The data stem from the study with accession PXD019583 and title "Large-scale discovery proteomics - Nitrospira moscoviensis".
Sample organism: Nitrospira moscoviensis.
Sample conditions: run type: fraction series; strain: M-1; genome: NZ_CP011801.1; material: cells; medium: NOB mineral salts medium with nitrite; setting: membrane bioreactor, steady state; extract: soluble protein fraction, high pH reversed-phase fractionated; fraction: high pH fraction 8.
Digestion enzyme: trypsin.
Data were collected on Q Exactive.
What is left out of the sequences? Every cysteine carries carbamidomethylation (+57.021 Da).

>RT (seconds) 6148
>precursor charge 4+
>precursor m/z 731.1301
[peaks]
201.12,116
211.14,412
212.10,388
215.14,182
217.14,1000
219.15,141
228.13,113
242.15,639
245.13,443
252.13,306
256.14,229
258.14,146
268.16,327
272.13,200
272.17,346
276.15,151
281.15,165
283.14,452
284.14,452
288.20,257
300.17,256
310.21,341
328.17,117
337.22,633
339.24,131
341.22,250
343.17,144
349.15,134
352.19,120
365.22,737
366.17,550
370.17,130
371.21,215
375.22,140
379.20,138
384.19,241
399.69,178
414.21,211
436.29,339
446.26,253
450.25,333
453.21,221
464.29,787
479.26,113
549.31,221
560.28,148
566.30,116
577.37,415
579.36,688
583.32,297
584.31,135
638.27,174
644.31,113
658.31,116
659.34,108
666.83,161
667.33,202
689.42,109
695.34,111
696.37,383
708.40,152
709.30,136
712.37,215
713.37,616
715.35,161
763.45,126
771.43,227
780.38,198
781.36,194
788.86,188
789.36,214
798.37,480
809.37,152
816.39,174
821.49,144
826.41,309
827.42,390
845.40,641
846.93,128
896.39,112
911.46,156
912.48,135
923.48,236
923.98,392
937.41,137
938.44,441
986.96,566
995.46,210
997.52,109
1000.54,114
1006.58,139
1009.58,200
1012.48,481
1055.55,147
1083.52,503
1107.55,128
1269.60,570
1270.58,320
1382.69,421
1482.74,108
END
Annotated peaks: 276.15 y2 | 375.22 y3 | 446.26 y4 | 583.32 y5 | 712.37 y6 | 826.41 y7 | 1012.48 y8 | 1083.52 y9 | 1269.60 y10 | 1382.69 y11 | 923.48 y16^2 | 245.13 b2 | 644.31 b6 | 715.35 b7 | 816.39 b8 | 258.14 y2-H2O | 566.30 y5-NH3 | 695.34 y6-NH3 | 809.37 y7-NH3 | 995.46 y8-NH3 | 328.17 b3-H2O | 798.37 b8-H2O | 911.46 b9-H2O | 217.14 a2 | 252.13 internal PGP | 268.16 internal GPL | 283.14 internal PNA | 310.21 internal PLV | 365.22 internal PGPL | 370.17 internal SPNA | 371.21 internal LWA | 384.19 internal PNAT | 464.29 internal PGPLV | 577.37 internal PGPLVL | 923.98 y16^2 iso1
Suggested sequence: MLTSPNATIFPGPLVLWAWNEHAVEK (99%)
Mods: none | Chemical formula: C137H205N33O36S | Precursor mass error: -1.1 ppm | Matched intensity: 42% | Bond coverage: 15 of 25 | Source protein: 2-oxoglutarate:ferredoxin oxidoreductase delta subunit (forD, A0A0K2G932) | Protein positions: 60-85 | Neutral mass: 2920.491 Da | Residues the ladder does not order: M1-L2, T3-N6, I9-F10, P11-V15, E25-K26